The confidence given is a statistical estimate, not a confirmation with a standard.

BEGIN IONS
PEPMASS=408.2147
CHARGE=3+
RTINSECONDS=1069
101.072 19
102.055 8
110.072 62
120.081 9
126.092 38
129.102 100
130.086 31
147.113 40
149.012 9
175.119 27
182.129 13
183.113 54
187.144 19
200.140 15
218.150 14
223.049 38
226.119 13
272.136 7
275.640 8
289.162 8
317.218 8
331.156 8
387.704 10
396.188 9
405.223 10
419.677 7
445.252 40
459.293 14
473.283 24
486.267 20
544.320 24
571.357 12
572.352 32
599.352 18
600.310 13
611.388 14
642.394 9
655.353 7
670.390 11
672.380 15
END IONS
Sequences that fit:
#1 QVGEHQVGVNR: 99%
Modifications: none; Chemical formula: C50H83N19O17; Calculated mass: 1221.6214 Da; Matched intensity: 31%; Bond coverage: 6 of 10; Observed mass: 1221.622 Da
Peak labels: 175.119 = y1; 289.162 = y2; 445.252 = y4; 544.320 = y5; 672.380 = y6; 405.223 = y7²⁺; 272.136 = y2-NH3; 655.353 = y6-NH3; 396.188 = b4-H2O; 331.156 = b6-H2O²⁺; 101.072 = a1; 200.140 = a2; 102.055 = immonium E; 110.072 = immonium H

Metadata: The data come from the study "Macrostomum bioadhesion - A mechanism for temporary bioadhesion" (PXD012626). Sample species: Macrostomum lignano. Sample details: strain: DV1. Digestion of the proteins employed trypsin. Run on Q Exactive, fragmented with HCD.